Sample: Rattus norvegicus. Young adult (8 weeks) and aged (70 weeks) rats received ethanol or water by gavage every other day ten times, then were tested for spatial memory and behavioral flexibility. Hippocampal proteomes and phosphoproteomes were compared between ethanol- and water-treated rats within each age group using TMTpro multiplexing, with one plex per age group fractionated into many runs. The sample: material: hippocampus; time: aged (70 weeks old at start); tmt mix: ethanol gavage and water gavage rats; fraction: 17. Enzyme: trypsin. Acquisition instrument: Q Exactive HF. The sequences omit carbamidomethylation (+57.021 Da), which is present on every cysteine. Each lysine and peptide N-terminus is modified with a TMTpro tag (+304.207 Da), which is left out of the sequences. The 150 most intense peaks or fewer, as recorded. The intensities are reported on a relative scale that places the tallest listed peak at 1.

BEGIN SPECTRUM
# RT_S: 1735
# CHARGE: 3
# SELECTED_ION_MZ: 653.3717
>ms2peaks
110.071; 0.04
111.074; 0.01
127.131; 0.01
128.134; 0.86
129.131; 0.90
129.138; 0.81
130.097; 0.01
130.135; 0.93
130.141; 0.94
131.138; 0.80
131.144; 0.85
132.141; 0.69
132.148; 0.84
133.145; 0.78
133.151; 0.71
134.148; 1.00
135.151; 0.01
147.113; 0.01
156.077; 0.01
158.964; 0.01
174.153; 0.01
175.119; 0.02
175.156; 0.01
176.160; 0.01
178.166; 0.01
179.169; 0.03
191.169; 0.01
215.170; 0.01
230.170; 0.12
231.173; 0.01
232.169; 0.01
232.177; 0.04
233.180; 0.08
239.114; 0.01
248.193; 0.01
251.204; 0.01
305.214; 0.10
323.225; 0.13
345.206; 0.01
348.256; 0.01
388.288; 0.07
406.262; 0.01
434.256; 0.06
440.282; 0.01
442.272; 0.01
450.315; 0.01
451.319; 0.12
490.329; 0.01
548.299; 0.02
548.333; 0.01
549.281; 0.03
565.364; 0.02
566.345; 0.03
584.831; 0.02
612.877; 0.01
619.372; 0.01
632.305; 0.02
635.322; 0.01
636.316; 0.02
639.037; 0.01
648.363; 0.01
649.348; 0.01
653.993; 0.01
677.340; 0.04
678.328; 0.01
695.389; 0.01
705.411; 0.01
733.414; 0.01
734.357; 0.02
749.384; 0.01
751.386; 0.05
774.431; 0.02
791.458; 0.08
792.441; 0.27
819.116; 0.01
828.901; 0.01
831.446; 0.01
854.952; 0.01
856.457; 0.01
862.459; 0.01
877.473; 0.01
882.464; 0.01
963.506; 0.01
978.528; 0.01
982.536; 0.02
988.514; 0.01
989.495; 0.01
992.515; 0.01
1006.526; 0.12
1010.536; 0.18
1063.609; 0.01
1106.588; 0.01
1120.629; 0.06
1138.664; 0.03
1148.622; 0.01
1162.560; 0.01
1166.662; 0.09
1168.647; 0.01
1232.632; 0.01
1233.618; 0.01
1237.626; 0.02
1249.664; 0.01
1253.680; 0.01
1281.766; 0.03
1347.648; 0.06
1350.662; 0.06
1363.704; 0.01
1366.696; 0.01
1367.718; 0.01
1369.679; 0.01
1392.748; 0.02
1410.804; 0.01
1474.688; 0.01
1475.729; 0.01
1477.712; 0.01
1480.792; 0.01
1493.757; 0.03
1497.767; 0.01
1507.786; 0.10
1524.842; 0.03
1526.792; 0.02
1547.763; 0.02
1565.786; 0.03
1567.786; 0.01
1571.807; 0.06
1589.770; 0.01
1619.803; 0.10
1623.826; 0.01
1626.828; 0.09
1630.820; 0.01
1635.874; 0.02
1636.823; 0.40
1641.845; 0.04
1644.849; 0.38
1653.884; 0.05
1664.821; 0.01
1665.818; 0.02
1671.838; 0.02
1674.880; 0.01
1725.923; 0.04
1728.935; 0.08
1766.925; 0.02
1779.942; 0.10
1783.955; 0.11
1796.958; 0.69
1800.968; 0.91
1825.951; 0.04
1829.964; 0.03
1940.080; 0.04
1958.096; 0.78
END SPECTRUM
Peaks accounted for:
451.319 → y1
566.345 → y2
695.389 → y3
792.441 → y4
612.877 → y5²⁺
1281.766 → y6
1410.804 → y7
1524.842 → y8
434.256 → b1
548.299 → b2
677.340 → b3
734.357 → b4
1166.662 → b5
1392.748 → b7
1507.786 → b8
548.333 → y2-H2O
774.431 → y4-H2O
406.262 → a1
649.348 → a3
1138.664 → a5
1958.096 → precursor
305.214 → tag ion
127.131 → reporter ion
128.134 → reporter ion
129.131 → reporter ion
129.138 → reporter ion
130.135 → reporter ion
130.141 → reporter ion
131.138 → reporter ion
131.144 → reporter ion
132.141 → reporter ion
132.148 → reporter ion
133.145 → reporter ion
133.151 → reporter ion
134.148 → reporter ion
135.151 → reporter ion
Top candidate: ENEGKPEN(deam)K (90%)
Mods: deamidation on N8 | Precursor mass error: -0.3 ppm | Explained intensity: 70% | Precursor neutral mass: 1957.093 Da | Residues the ladder does not order: none